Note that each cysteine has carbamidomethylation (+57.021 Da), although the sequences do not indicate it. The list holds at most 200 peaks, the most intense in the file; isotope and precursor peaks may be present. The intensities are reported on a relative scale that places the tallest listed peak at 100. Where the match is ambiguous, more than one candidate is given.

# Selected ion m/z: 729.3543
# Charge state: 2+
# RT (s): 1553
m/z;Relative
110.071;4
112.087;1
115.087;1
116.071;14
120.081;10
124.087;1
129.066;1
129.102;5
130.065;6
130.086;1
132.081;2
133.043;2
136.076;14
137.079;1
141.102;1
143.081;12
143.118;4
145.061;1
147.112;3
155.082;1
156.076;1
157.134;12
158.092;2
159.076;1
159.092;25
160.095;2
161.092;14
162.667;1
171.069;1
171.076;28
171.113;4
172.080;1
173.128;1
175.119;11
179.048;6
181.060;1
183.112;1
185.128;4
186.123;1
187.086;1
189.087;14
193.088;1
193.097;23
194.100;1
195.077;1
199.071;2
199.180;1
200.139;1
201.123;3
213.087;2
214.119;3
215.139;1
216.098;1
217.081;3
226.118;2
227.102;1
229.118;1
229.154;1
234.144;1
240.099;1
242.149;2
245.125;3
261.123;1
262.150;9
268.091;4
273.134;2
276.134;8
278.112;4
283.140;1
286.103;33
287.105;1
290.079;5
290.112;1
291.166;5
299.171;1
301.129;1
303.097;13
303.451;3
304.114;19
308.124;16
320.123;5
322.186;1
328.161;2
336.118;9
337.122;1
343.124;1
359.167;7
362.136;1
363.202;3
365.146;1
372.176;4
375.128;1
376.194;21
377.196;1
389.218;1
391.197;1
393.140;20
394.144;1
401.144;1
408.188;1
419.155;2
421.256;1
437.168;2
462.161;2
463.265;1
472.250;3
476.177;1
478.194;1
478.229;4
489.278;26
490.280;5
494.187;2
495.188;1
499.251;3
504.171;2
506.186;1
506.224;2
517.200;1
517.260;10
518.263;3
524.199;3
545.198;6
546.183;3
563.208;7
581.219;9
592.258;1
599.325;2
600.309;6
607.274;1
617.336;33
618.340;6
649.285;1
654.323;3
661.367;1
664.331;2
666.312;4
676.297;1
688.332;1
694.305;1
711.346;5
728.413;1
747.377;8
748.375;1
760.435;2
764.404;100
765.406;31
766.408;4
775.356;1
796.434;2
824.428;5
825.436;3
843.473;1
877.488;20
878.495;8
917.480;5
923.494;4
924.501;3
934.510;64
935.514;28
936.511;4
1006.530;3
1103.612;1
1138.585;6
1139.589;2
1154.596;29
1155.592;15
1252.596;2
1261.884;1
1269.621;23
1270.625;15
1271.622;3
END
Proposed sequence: unknown

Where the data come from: Organism of origin: Homo sapiens. Sample details: material: sputum. Digestion enzyme: trypsin. The instrument used was Q Exactive HF.